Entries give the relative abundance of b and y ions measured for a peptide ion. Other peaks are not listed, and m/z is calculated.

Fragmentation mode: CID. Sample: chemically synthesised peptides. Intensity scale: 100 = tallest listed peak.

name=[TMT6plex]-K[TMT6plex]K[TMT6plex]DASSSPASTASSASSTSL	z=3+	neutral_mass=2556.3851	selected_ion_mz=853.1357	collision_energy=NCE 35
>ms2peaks
320.182 [2%] [y3]
407.214 [2%] [y4]
472.847 [2%] [b2^2+]
494.246 [5%] [y5]
530.360 [40%] [b3^2+]
565.283 [4%] [y6]
565.879 [3%] [b4^2+]
587.428 [2%] [b1]
609.395 [4%] [b5^2+]
652.315 [6%] [y7]
652.911 [47%] [b6^2+]
696.427 [32%] [b7^2+]
739.347 [12%] [y8]
744.953 [6%] [b8^2+]
780.472 [66%] [b9^2+]
810.384 [14%] [y9]
823.988 [28%] [b10^2+]
874.511 [25%] [b11^2+]
910.030 [88%] [b12^2+]
911.432 [24%] [y10]
944.686 [19%] [b2]
953.546 [56%] [b13^2+]
997.062 [39%] [b14^2+]
998.464 [14%] [y11]
1032.581 [100%] [b15^2+]
1059.713 [6%] [b3]
1069.501 [2%] [y12]
1076.097 [67%] [b16^2+]
1119.613 [36%] [b17^2+]
1130.750 [2%] [b4]
1166.554 [6%] [y13]
1170.136 [17%] [b18^2+]
1213.652 [2%] [b19^2+]
1253.586 [1%] [y14]
1498.687 [3%] [y17]

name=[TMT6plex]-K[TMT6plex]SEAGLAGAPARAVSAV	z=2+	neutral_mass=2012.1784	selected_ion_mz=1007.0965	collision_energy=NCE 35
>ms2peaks
449.759 [3%] [y10^2+]
586.856 [23%] [b8^2+]
587.428 [64%] [b1]
602.362 [5%] [y6]
605.849 [2%] [y14^2+]
622.374 [35%] [b9^2+]
670.370 [2%] [y15^2+]
670.901 [8%] [b10^2+]
673.399 [5%] [y7]
674.460 [24%] [b2]
706.419 [7%] [b11^2+]
770.452 [66%] [y8]
784.470 [60%] [b12^2+]
803.503 [75%] [b3]
819.988 [32%] [b13^2+]
841.489 [19%] [y9]
869.522 [68%] [b14^2+]
874.540 [36%] [b4]
898.510 [64%] [y10]
913.038 [40%] [b15^2+]
931.561 [42%] [b5]
948.557 [95%] [b16^2+]
969.548 [41%] [y11]
1044.645 [41%] [b6]
1082.632 [12%] [y12]
1115.682 [47%] [b7]
1139.653 [40%] [y13]
1172.704 [42%] [b8]
1210.690 [94%] [y14]
1243.741 [100%] [b9]
1339.733 [27%] [y15]
1340.794 [10%] [b10]
1411.831 [10%] [b11]
1426.765 [84%] [y16]

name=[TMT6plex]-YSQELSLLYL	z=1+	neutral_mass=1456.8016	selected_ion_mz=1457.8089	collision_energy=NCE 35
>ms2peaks
480.266 [1%] [b2]
608.324 [3%] [b3]
737.367 [14%] [b4]
850.492 [18%] [y7]
937.483 [25%] [b6]
1050.567 [45%] [b7]
1163.651 [100%] [b8]
1326.714 [65%] [b9]

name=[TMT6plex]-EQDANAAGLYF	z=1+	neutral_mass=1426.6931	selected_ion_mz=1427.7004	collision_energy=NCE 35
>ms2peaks
487.271 [4%] [b2]
602.298 [40%] [b3]
673.335 [10%] [b4]
787.378 [34%] [b5]
858.415 [43%] [b6]
929.453 [53%] [b7]
986.474 [55%] [b8]
1099.558 [100%] [b9]
1262.621 [89%] [b10]

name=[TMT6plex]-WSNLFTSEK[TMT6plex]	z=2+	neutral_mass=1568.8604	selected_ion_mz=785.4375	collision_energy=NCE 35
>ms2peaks
376.276 [71%] [y1]
416.250 [34%] [b1]
503.282 [21%] [b2]
505.318 [22%] [y2]
577.816 [9%] [y8^2+]
592.350 [52%] [y3]
617.324 [48%] [b3]
693.398 [77%] [y4]
730.409 [71%] [b4]
840.466 [92%] [y5]
877.477 [59%] [b5]
953.551 [34%] [y6]
978.525 [31%] [b6]
1065.557 [13%] [b7]
1067.593 [37%] [y7]
1154.625 [100%] [y8]
1194.599 [43%] [b8]